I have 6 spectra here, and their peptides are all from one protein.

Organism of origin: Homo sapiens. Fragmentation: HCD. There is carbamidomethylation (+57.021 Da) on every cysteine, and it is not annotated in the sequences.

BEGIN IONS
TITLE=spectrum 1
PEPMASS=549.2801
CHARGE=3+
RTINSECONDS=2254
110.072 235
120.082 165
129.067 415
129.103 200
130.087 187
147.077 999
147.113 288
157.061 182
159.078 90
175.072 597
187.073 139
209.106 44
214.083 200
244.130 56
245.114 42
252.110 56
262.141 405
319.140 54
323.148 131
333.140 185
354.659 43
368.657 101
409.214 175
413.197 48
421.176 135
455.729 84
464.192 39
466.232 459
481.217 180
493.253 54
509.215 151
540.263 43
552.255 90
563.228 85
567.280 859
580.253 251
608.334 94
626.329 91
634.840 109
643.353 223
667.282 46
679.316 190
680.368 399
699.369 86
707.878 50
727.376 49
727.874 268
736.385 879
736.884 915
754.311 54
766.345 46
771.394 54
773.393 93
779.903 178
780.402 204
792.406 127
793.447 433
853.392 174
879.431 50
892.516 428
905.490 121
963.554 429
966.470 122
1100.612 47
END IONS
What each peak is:
147.113 → y1 +K
262.141 → y2 +D
409.214 → y3 +F
466.232 → y4 +G
567.280 → y5 +T
680.368 → y6 +I
793.447 → y7 +L
892.516 → y8 +V
963.554 → y9 +A
1100.612 → y10 +H
643.353 → y12++ +AN
707.878 → y13++ +E
736.385 → y14++ +G
779.903 → y15++ +S
175.072 → b2 +SS
754.311 → b8
853.392 → b9 +V
966.470 → b10 +L
129.103 → y1-H2O
130.087 → y1-NH3
244.130 → y2-H2O
245.114 → y2-NH3
634.840 → y12-NH3++
699.369 → y13-NH3++
727.376 → y14-H2O++
727.874 → y14-NH3++
771.394 → y15-NH3++
157.061 → b2-H2O
214.083 → b3-H2O
333.140 → b7-H2O++
368.657 → b8-H2O++
147.077 → a2
159.078 → internal-TG
187.073 → internal-GE
209.106 → internal-HA
252.110 → internal-NH
323.148 → internal-ANH
421.176 → internal-TGFD
110.072 → H immonium
120.082 → F immonium
736.884 → y14++ iso1
780.402 → y15++ iso1
Peptide candidates:
1. SSGEANHAVLITGFDK | confident

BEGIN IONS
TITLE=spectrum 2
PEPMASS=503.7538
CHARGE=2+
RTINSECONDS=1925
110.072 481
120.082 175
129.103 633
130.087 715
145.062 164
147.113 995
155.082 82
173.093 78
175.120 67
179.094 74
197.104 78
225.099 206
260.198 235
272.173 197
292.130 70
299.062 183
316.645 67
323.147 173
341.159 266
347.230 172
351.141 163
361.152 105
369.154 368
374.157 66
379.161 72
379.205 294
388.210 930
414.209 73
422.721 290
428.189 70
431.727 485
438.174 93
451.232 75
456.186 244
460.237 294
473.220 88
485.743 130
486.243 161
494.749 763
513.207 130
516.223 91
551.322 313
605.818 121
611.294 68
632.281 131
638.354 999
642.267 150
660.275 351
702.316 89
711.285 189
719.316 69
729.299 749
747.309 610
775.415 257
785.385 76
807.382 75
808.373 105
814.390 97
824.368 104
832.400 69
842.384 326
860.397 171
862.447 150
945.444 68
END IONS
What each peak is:
147.113 → y1 +K
260.198 → y2 +I
347.230 → y3 +S
551.322 → y5 +GF
638.354 → y6 +S
775.415 → y7 +H
388.210 → y7++
862.447 → y8 +S
431.727 → y8++
460.237 → y9++ +G
145.062 → b2 +SG
369.154 → b4 +SH
456.186 → b5 +S
513.207 → b6 +G
660.275 → b7 +F
747.309 → b8 +S
374.157 → b8++
860.397 → b9 +I
129.103 → y1-H2O
130.087 → y1-NH3
379.205 → y7-H2O++
422.721 → y8-H2O++
451.232 → y9-H2O++
351.141 → b4-H2O
438.174 → b5-H2O
642.267 → b7-H2O
729.299 → b8-H2O
842.384 → b9-H2O
341.159 → a4
428.189 → a5
632.281 → a7
719.316 → a8
832.400 → a9
494.749 → parent-H2O++
197.104 → internal-SH-CO
225.099 → internal-SH
292.130 → internal-SGF
379.161 → internal-SGFS
110.072 → H immonium
120.082 → F immonium
Peptide candidates:
1. SGSHSGFSIK | confident

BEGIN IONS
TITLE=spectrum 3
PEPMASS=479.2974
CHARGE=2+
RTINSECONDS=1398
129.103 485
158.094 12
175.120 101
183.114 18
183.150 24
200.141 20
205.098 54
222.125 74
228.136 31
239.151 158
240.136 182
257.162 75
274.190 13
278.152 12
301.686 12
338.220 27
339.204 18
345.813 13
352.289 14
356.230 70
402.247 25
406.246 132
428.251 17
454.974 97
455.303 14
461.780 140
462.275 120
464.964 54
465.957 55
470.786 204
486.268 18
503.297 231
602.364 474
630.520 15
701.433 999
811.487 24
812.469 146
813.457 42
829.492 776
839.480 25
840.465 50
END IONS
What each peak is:
175.120 → y1 +R
274.190 → y2 +V
402.247 → y3 +Q
503.297 → y4 +T
602.364 → y5 +V
301.686 → y5++
701.433 → y6 +V
829.492 → y7 +Q
257.162 → b2 +KQ
356.230 → b3 +V
455.303 → b4 +V
158.094 → y1-NH3
486.268 → y4-NH3
811.487 → y7-H2O
812.469 → y7-NH3
406.246 → y7-H2O++
239.151 → b2-H2O
240.136 → b2-NH3
338.220 → b3-H2O
339.204 → b3-NH3
470.786 → parent-NH3++
200.141 → internal-QV-CO
228.136 → internal-QV
428.251 → internal-QVVT
Peptide candidates:
1. KQVVTQVR | confident

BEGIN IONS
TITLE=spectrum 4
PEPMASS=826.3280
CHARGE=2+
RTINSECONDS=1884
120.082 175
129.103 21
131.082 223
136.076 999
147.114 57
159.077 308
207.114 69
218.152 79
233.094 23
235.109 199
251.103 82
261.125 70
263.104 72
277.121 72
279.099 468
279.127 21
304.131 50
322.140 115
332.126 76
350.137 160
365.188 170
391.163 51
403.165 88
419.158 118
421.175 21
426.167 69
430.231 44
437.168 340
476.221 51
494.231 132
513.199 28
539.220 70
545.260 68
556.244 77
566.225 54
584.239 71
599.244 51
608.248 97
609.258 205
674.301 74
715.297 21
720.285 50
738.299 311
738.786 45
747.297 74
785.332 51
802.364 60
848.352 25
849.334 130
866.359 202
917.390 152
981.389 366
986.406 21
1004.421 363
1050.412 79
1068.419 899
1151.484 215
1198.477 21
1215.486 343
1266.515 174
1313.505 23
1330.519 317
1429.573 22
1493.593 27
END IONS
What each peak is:
147.114 → y1 +K
218.152 → y2 +A
365.188 → y3 +M[Oxidation]
494.231 → y4 +E
609.258 → y5 +D
738.299 → y6 +E
866.359 → y7 +Q
981.389 → y8 +D
1068.419 → y9 +S
1215.486 → y10 +F
608.248 → y10++
1330.519 → y11 +D
1493.593 → y12 +Y
747.297 → y12++
159.077 → b2 +SA
322.140 → b3 +Y
437.168 → b4 +D
584.239 → b5 +F
129.103 → y1-H2O
430.231 → y4-CH4SO
476.221 → y4-H2O
545.260 → y5-CH4SO
674.301 → y6-CH4SO
720.285 → y6-H2O
802.364 → y7-CH4SO
848.352 → y7-H2O
849.334 → y7-NH3
917.390 → y8-CH4SO
1004.421 → y9-CH4SO
1050.412 → y9-H2O
1151.484 → y10-CH4SO
599.244 → y10-H2O++
1266.515 → y11-CH4SO
1313.505 → y11-NH3
715.297 → y12-CH4SO++
738.786 → y12-NH3++
304.131 → b3-H2O
419.158 → b4-H2O
566.225 → b5-H2O
131.082 → a2
556.244 → a5
207.114 → internal-AY-CO
235.109 → internal-AY
251.103 → internal-YD-CO
263.104 → internal-DF
279.099 → internal-YD
350.137 → internal-AYD
426.167 → internal-YDF
513.199 → internal-YDFS
120.082 → F immonium
136.076 → Y immonium
Peptide candidates:
1. SAYDFSDQEDEM[Oxidation]AK | confident

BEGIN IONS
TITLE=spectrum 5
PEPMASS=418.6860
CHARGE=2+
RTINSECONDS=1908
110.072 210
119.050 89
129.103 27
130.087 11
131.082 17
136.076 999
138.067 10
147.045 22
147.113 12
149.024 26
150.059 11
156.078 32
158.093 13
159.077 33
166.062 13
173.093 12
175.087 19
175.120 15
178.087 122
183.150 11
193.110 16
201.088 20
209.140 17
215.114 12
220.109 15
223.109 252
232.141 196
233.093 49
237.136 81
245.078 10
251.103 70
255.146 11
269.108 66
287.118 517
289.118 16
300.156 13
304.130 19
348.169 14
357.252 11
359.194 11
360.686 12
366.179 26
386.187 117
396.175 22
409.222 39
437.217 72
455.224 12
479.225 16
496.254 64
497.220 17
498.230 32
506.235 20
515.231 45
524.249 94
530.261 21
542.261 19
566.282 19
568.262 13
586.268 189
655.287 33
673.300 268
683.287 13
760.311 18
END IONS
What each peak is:
150.059 → y1 +M
287.118 → y2 +H
386.187 → y3 +V
515.231 → y4 +E
586.268 → y5 +A
673.300 → y6 +S
251.103 → b2 +YS
269.108 → y2-H2O
497.220 → y4-H2O
568.262 → y5-H2O
655.287 → y6-H2O
233.093 → b2-H2O
304.130 → b3-H2O
223.109 → a2
131.082 → internal-SA-CO
159.077 → internal-SA
173.093 → internal-AE-CO
201.088 → internal-AE
209.140 → internal-VH-CO
237.136 → internal-VH
300.156 → internal-AEV
348.169 → internal-EVH-H2O
366.179 → internal-EVH
437.217 → internal-AEVH
110.072 → H immonium
136.076 → Y immonium
Peptide candidates:
1. YSAEVHM | confident

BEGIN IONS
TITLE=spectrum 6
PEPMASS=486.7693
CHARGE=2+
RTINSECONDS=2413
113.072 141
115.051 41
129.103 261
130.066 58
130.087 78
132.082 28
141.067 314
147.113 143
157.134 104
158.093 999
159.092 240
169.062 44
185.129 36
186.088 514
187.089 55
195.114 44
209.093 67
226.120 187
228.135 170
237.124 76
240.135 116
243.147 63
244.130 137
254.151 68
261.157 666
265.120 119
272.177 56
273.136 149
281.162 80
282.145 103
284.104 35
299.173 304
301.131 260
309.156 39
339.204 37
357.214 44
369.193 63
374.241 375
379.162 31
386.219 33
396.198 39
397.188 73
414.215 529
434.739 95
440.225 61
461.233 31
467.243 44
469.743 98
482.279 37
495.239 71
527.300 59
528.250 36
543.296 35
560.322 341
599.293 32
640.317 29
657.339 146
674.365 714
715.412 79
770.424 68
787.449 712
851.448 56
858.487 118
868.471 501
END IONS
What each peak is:
147.113 → y1 +K
261.157 → y2 +N
374.241 → y3 +L
560.322 → y4 +W
674.365 → y5 +N
787.449 → y6 +L
858.487 → y7 +A
186.088 → b2 +NA
299.173 → b3 +L
599.293 → b5 +NW
129.103 → y1-H2O
130.087 → y1-NH3
243.147 → y2-H2O
244.130 → y2-NH3
357.214 → y3-NH3
543.296 → y4-NH3
657.339 → y5-NH3
770.424 → y6-NH3
169.062 → b2-NH3
281.162 → b3-H2O
282.145 → b3-NH3
158.093 → a2
157.134 → internal-AL-CO
185.129 → internal-AL
228.135 → internal-LN
273.136 → internal-NW-CO
301.131 → internal-NW
414.215 → internal-LNW
527.300 → internal-LNWL
159.092 → W immonium
187.089 → b2 iso1
Peptide candidates:
1. NALNWLNK | confident

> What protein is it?
Cathepsin O (CTSO, P43234).

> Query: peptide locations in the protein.
YSAEVHM (95-101), KQVVTQVR (117-124), NALNWLNK (177-184), SGSHSGFSIK (208-217), SAYDFSDQEDEMAK (220-233), SSGEANHAVLITGFDK (263-278).

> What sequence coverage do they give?
20%, that is 63 of 321 residues.